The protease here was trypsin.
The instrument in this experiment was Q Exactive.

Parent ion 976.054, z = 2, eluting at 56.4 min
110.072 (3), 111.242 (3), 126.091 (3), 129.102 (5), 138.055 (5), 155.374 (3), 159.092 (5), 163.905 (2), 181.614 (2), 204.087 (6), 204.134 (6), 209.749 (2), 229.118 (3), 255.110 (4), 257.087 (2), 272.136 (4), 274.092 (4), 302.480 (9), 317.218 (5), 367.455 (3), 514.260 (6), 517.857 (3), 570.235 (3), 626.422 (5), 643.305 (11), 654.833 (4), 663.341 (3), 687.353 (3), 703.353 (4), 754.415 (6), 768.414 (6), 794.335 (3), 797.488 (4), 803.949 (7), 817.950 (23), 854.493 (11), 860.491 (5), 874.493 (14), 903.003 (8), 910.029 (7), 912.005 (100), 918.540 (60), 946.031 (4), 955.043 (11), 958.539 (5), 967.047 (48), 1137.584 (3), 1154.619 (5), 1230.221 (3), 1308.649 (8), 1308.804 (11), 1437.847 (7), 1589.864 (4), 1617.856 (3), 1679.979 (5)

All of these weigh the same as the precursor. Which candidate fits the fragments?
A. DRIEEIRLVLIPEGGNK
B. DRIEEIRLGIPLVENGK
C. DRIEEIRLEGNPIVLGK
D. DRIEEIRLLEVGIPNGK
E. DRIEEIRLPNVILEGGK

Answer: C
Matching b and y ions: 8 for A, 10 for B, 17 for C, 10 for D and 10 for E.

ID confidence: confident, 99%
Ions assigned: 918.54 -> y(16)^2+ | 967.05 -> parent-18^2+ | 817.95 -> b(14)^2+ | 874.49 -> b(15)^2+ | 643.31 -> b(5) | 1308.80 -> y(12) | 1308.65 -> b(11)-17 | 903.00 -> b(16)^2+ | 910.03 -> y(16)-17^2+ | 1437.85 -> y(13) | 768.41 -> b(13)^2+ | 204.13 -> y(2) | 514.26 -> b(4) | 1154.62 -> b(9) | 1679.98 -> y(15) | 317.22 -> y(3) | 129.10 -> y(1)-18 | 626.42 -> y(6) | 703.35 -> b(12)-17^2+ | 255.11 -> b(2)-17 | 654.83 -> b(11)-17^2+ | 272.14 -> b(2) | 797.49 -> y(8) | 1137.58 -> b(9)-17 | 1617.86 -> b(14)-17 | 663.34 -> b(11)^2+